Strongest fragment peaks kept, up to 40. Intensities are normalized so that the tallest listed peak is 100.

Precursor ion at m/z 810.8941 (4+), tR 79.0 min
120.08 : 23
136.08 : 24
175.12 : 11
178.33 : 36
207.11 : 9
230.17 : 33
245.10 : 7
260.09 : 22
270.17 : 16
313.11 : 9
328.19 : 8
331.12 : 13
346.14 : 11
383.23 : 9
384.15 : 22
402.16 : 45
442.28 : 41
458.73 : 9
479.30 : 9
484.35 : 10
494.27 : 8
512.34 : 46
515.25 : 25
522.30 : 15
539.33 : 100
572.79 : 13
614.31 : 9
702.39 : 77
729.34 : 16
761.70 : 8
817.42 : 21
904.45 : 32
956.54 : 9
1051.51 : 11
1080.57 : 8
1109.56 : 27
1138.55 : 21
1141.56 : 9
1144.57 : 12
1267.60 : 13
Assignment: SGDAAIVDMVPGK[TMT6plex]PM[Oxidation]C[Carbamidomethyl]VESFSDYPPLGR
Reliability: 0.70
Other possibilities: SGDAAIVDMVP[Oxidation]GK[TMT6plex]PMC[Carbamidomethyl]VESFSDYPPLGR - 0.25
The fragments leave the site open.
Observed mass: 3239.547 Da
Fragment annotation (top candidate): 175.12 [y1], 442.28 [y4], 539.33 [y5], 270.17 [y5++], 702.39 [y6], 817.42 [y7], 904.45 [y8], 1051.51 [y9], 1138.55 [y10], 1267.60 [y11], 1141.56 [y18++], 260.09 [b3], 331.12 [b4], 402.16 [b5], 515.25 [b6], 614.31 [b7], 729.34 [b8], 522.30 [y5-NH3], 1109.56 [y18-CH4SO++], 313.11 [b4-H2O], 384.15 [b5-H2O], 245.10 [int. PM[Oxidation]], 328.19 [int. IVD], 346.14 [int. VDM], 512.34 [int. PGK[TMT6plex]], 120.08 [F immonium], 136.08 [Y immonium], 230.17 [whole tag]

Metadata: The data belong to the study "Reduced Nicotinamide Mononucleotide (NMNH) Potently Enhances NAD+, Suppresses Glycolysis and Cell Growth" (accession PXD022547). This sample is of Homo sapiens origin. Digestion was done with trypsin. The measurements used Orbitrap Fusion Lumos as the mass spectrometer and HCD for fragmentation.